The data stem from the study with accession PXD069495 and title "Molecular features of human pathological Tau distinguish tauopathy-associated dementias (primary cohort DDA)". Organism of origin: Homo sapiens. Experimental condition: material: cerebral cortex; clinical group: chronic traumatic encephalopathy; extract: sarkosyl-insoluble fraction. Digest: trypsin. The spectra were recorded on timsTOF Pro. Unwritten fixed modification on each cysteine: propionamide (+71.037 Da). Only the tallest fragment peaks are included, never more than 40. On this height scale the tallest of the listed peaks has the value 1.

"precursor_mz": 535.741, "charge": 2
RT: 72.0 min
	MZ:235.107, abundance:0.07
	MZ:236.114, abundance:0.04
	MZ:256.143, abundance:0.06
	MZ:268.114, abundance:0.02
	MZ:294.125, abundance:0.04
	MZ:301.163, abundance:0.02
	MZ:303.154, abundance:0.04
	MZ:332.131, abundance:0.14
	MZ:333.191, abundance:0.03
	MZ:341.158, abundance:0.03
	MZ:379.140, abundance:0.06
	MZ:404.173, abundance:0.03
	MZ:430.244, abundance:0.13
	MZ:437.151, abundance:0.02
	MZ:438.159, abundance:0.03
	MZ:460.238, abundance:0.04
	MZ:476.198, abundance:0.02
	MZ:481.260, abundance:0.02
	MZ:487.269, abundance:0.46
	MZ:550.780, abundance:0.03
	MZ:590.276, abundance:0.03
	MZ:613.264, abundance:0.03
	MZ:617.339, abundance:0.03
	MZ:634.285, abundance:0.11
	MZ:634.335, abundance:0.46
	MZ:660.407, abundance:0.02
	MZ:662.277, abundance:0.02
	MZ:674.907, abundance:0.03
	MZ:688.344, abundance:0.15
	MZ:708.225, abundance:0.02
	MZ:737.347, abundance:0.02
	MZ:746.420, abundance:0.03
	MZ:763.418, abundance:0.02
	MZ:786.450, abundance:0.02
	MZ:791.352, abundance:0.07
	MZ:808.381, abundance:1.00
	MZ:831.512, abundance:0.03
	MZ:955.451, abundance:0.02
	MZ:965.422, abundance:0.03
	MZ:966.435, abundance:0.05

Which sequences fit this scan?
DFCFGPWK [confident]

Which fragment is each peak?
235.107 a2, 333.191 y2, 341.158 internal-GPW, 430.244 y3, 437.151 b3, 476.198 internal-CFGP, 487.269 y4, 634.335 y5, 791.352 y6-NH3, 808.381 y6, 955.451 y7

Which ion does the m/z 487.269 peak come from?
It is y4 at m/z 487.269: the last 4 residues (GPWK), charge 1+.

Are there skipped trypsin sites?
None present.